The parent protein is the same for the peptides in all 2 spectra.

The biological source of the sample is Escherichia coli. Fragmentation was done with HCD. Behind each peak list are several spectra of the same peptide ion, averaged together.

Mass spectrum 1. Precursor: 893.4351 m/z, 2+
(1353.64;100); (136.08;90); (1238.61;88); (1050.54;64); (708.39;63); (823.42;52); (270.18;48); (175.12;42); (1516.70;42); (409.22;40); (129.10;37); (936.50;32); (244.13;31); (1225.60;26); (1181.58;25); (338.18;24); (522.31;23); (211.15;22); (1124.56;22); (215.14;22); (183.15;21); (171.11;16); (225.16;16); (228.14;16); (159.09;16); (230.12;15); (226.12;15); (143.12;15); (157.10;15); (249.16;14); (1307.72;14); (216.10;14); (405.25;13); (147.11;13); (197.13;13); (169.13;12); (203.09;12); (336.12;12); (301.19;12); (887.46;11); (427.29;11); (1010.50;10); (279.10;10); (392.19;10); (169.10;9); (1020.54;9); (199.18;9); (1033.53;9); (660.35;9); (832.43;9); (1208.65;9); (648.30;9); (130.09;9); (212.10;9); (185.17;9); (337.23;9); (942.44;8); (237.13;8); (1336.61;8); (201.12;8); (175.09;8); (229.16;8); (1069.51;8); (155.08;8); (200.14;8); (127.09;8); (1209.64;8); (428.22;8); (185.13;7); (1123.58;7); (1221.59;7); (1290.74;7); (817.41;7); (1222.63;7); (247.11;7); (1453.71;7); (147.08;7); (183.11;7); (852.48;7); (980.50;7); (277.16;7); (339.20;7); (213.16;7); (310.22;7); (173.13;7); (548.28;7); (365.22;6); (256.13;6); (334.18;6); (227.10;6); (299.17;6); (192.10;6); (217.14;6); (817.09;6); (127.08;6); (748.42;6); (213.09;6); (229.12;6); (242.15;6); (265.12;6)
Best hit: VGLYDGMNLDWLAYR (firm, 99%)
Matched peaks:
175.12  y1
338.18  y2
409.22  y3
522.31  y4
708.39  y5
823.42  y6
936.50  y7
1050.54  y8
1181.58  y9
1238.61  y10
1353.64  y11
1516.70  y12
157.10  b2
270.18  b3
548.28  b5
1033.53  y8-NH3
1336.61  y11-NH3
129.10  a2
143.12  int GL-CO
171.11  int GL
185.13  int LA
200.14  int NL-CO
201.12  int LD-CO
228.14  int NL
229.12  int LD
249.16  int LY-CO
277.16  int LY
279.10  int YD
334.18  int GLY
336.12  int YDG
392.19  int LYD
136.08  Imm-Y
159.09  Imm-W

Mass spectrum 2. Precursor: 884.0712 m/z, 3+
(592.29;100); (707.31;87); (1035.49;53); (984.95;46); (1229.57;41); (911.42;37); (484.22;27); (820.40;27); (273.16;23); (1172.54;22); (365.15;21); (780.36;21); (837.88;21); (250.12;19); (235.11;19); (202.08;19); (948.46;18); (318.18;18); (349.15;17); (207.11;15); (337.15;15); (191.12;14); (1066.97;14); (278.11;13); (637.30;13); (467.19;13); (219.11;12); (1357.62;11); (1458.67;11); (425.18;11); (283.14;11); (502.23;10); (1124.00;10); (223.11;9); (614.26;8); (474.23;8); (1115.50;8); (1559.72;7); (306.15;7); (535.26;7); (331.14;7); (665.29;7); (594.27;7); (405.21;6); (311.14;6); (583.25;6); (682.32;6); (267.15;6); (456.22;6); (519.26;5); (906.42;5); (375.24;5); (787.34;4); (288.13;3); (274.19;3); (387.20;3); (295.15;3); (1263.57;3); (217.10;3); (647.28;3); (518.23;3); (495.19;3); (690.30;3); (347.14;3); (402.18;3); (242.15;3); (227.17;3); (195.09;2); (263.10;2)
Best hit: VAFSNYFFDTTQGHSQIN(deam)GC(cam)TVR (firm, 99%)
Matched peaks:
274.19  y2
375.24  y3
535.26  y4
592.29  y5
707.31  y6
820.40  y7
948.46  y8
1035.49  y9
1172.54  y10
1229.57  y11
1357.62  y12
1458.67  y13
1559.72  y14
780.36  y14 2+
837.88  y15 2+
911.42  y16 2+
984.95  y17 2+
318.18  b3
405.21  b4
519.26  b5
682.32  b6
288.13  y5-NH3 2+
387.20  b4-H2O
502.23  b5-NH3
665.29  b6-NH3
191.12  int AF-CO
195.09  int GH
202.08  int SN
207.11  int FS-CO
217.10  int FS-H2O
219.11  int AF
235.11  int FS
242.15  int QI
250.12  int NY-CO
263.10  int FD
267.15  int FF-CO
278.11  int NY
283.14  int YF-CO
295.15  int FF
306.15  int AFS
311.14  int YF
331.14  int FSN-H2O
347.14  int SNY-H2O
349.15  int FSN
365.15  int SNY
425.18  int NYF

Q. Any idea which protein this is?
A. Tryptophanase (tnaA, P0A853).

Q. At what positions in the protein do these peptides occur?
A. VAFSNYFFDTTQGHSQINGCTVR (129-151), VGLYDGMNLDWLAYR (320-334).

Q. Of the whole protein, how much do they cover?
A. Coverage 8% (38/471 residues).